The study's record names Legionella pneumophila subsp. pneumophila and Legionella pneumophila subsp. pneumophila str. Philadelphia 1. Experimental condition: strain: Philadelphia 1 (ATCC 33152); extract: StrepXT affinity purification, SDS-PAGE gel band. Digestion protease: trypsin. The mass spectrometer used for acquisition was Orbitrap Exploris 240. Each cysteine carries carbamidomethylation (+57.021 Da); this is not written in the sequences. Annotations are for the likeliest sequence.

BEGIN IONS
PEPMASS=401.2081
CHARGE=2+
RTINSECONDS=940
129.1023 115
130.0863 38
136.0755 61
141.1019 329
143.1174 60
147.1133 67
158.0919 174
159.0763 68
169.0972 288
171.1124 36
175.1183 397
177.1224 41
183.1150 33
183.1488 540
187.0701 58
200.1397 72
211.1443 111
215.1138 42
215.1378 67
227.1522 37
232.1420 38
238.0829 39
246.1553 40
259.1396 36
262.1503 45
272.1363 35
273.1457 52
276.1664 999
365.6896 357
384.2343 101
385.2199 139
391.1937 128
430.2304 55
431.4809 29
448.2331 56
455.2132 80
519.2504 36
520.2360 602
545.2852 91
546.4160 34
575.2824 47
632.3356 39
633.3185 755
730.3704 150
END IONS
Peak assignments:
175.12,y1
276.17,y2
391.19,y3
520.24,y4
633.32,y5
730.37,y6
365.69,y6++
169.10,b2
158.09,y1-NH3
259.14,y2-NH3
141.10,a2
183.15,int. PI-CO
211.14,int. PI
455.21,int. PIED
Proposed sequence: APIEDTR (confidence 0.99)
Formula: C33H56N10O13; Monoisotopic mass: 800.4028 Da; Order taken from the database: none